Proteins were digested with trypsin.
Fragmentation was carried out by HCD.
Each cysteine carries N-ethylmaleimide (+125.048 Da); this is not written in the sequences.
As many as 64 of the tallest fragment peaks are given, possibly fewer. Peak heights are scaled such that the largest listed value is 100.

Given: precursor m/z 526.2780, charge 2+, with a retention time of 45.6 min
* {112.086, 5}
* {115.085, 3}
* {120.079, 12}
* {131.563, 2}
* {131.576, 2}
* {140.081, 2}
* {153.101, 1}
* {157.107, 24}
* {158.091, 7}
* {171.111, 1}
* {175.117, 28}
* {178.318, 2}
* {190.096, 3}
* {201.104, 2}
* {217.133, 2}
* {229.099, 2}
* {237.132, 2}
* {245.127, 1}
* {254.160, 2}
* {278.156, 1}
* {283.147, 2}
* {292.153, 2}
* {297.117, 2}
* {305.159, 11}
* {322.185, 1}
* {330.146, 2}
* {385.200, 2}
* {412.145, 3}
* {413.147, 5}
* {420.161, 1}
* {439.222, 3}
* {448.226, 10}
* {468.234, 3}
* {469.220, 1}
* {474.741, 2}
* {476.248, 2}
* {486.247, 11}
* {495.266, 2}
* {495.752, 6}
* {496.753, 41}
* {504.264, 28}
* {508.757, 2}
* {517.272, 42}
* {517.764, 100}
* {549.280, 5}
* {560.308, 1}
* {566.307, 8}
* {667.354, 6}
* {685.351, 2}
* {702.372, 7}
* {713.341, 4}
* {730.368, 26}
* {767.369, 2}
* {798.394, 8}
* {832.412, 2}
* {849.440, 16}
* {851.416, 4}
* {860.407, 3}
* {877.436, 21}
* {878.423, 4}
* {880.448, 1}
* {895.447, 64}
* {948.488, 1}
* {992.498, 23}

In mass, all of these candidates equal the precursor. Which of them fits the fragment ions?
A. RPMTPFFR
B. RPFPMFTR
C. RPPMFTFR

A.

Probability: 99%
Ion assignments:
- 517.764: parent-NH3++
- 895.447: y7
- 517.272: parent-H2O++
- 175.117: y1
- 730.368: b6
- 157.107: y1-H2O
- 877.436: b7
- 849.440: a7
- 120.079: imm F
- 305.159: y2-NH3
- 486.247: b4
- 448.226: y7++
- 798.394: y6
- 566.307: y4
- 702.372: a6
- 158.091: y1-NH3
- 667.354: y5
- 112.086: imm R-NH3
- 549.280: y4-NH3
- 713.341: b6-NH3
- 878.423: y7-NH3
- 468.234: b4-H2O
- 860.407: b7-NH3
- 439.222: b7++
- 283.147: b5-H2O++
- 201.104: PM-CO internal
- 385.200: b3
- 217.133: PF-CO internal
- 330.146: PMT internal
- 292.153: b5++
- 229.099: PM internal
- 254.160: b2
- 237.132: b2-NH3
- 245.127: PF internal
- 322.185: y2
- 469.220: b4-NH3